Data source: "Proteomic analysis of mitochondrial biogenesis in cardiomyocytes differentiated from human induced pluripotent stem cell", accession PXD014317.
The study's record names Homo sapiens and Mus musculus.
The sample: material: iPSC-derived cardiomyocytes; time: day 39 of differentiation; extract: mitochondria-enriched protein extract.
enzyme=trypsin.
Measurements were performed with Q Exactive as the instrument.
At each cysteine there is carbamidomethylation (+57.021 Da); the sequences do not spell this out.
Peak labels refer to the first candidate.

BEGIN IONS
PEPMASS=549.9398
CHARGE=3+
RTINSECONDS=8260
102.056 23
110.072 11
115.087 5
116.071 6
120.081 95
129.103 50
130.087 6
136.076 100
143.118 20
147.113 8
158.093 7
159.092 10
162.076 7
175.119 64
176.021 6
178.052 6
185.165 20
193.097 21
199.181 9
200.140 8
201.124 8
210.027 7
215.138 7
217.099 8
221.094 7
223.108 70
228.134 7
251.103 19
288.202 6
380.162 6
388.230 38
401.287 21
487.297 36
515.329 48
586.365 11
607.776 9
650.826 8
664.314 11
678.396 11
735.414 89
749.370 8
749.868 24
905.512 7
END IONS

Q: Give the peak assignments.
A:
ion	m/z
Imm-E	102.06
Imm-F	120.08
Imm-Y	136.08
y1-NH3+	158.09
y1+	175.12
int. GY-CO	193.10
int. NI-CO	200.14
int. GY	221.09
a2+	223.11
int. NI	228.13
b2+	251.10
y2+	288.20
b3-H2O+	380.16
y3+	401.29
y4+	515.33
y5+	678.40
y6+	735.41
y8+	905.51

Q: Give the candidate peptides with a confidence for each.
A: SYFSEEGIGYNIIR (very high, 99%)

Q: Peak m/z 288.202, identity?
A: The ion at m/z 288.202 is y2+, corresponding to the last 2 residues (IR), charge 1+.

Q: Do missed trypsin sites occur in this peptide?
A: None present.

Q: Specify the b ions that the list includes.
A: b2.